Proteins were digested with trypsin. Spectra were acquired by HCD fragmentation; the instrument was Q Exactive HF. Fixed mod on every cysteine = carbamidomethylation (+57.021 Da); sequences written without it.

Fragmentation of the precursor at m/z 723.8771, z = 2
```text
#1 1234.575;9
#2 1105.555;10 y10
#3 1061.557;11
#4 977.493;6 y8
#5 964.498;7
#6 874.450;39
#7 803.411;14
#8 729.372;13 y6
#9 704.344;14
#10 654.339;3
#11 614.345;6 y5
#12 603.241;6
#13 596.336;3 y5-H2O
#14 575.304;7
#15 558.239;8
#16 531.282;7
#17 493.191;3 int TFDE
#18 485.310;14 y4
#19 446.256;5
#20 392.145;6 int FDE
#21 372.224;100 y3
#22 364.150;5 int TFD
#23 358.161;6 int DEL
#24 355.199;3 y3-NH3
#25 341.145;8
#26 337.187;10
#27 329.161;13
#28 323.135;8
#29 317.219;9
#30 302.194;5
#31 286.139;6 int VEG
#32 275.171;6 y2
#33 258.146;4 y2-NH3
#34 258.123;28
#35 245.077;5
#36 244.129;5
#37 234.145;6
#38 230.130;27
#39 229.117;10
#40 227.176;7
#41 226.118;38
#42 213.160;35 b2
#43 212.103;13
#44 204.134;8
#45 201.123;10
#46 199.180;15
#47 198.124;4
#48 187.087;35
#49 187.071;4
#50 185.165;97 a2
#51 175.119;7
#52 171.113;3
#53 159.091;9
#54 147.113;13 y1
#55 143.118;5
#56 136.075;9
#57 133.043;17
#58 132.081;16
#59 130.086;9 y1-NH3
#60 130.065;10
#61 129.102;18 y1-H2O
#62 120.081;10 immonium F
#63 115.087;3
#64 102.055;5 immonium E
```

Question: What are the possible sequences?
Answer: LVEGATFDELPQK
Certainty: confident
Alternatives: none

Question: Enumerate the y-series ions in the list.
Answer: y1, y2, y3, y4, y5, y6, y8 and y10.

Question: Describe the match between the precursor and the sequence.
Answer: The calculated value is m/z 723.8774, and the resulting error is -0.4 ppm.

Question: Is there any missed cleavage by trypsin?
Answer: No missed cleavages.